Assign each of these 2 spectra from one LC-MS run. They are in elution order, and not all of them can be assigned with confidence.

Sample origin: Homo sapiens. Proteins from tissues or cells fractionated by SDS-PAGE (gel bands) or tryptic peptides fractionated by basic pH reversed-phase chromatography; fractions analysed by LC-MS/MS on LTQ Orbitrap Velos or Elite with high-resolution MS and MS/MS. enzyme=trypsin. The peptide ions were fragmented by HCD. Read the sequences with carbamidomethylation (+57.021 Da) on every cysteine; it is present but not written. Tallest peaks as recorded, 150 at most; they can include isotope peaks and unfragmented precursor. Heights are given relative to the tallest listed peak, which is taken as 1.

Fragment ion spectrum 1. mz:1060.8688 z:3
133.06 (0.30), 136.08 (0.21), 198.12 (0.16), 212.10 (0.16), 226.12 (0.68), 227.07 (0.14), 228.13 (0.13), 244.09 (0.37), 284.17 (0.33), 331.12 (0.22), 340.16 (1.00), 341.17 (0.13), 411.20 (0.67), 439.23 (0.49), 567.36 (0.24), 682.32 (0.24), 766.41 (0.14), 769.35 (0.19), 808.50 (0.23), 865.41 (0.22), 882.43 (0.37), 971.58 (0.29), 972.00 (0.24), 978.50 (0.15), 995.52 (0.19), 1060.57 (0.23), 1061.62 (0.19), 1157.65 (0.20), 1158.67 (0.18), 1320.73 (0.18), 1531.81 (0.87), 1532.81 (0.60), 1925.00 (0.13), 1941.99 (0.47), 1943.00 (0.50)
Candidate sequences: {"DQPQNVSENLLPQNAPNYWYLQGLIHK via the M+1 peak": "80%"}
Assigned peaks: {"136.08": "imm(Y)", "198.12": "internal QP-CO", "212.10": "internal PN", "226.12": "internal QP", "227.07": "b2-NH3", "228.13": "internal NL", "244.09": "b2", "284.17": "y2", "331.12": "internal SEN", "340.16": "internal PQN", "341.17": "internal PQN iso1", "411.20": "internal PQNA", "439.23": "internal PQNV", "567.36": "y5", "682.32": "b6", "766.41": "y12++", "769.35": "b7", "808.50": "y7", "971.58": "y8", "1157.65": "y9", "1531.81": "y12", "1532.81": "y12 iso1", "1941.99": "y16", "1943.00": "y16 iso1"}

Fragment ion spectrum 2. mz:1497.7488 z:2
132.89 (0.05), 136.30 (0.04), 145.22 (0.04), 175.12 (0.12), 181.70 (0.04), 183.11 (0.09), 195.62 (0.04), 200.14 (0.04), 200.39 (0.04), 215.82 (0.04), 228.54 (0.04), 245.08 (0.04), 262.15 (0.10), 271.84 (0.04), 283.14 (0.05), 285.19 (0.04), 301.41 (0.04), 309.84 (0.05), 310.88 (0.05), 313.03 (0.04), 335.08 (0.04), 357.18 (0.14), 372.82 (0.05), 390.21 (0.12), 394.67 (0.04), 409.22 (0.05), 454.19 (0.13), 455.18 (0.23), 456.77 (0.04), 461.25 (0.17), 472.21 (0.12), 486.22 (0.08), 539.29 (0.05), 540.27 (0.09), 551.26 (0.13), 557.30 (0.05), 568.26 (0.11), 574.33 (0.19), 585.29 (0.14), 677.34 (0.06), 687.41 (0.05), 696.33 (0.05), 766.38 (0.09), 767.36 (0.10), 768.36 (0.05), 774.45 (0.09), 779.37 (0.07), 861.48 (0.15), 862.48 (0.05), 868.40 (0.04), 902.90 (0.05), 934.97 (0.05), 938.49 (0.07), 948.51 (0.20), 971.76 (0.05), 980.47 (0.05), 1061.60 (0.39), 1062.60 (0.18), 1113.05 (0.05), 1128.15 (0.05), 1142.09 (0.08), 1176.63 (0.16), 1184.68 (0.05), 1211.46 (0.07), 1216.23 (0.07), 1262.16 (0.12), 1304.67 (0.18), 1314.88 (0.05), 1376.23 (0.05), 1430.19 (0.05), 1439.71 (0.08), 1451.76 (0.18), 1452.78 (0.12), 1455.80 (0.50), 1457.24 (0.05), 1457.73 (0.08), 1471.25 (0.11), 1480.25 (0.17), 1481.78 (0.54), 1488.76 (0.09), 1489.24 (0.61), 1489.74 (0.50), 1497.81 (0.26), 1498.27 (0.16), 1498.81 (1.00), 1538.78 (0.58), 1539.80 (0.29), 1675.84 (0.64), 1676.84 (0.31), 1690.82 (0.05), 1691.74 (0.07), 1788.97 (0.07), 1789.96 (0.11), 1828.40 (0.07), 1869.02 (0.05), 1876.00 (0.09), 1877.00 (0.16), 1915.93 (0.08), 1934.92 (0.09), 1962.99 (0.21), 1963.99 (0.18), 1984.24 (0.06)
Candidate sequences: {"QVEDLQATFSSIHSFQDLSSSILAQSR": "99%"}
Protein's organism: Homo sapiens
Assigned peaks: {"175.12": "y1", "200.14": "a2", "245.08": "internal ED", "262.15": "y2", "357.18": "b3", "390.21": "y3", "454.19": "b4-H2O", "455.18": "b4-NH3", "461.25": "y4", "472.21": "b4", "486.22": "internal EDLQ", "557.30": "a5", "568.26": "b5-NH3", "574.33": "y5", "585.29": "b5", "687.41": "y6", "766.38": "b7-H2O", "767.36": "b7-NH3", "768.36": "b7-NH3 iso1", "774.45": "y7", "861.48": "y8", "868.40": "b8-NH3", "938.49": "y17++", "948.51": "y9", "1061.60": "y10", "1062.60": "y10 iso1", "1176.63": "y11", "1262.16": "y23++", "1304.67": "y12", "1451.76": "y13", "1488.76": "precursor-H2O++", "1489.24": "precursor-NH3++", "1489.74": "precursor-NH3++ iso1", "1538.78": "y14", "1539.80": "y14 iso1", "1675.84": "y15", "1676.84": "y15 iso1", "1690.82": "b15", "1962.99": "y18", "1963.99": "y18 iso1"}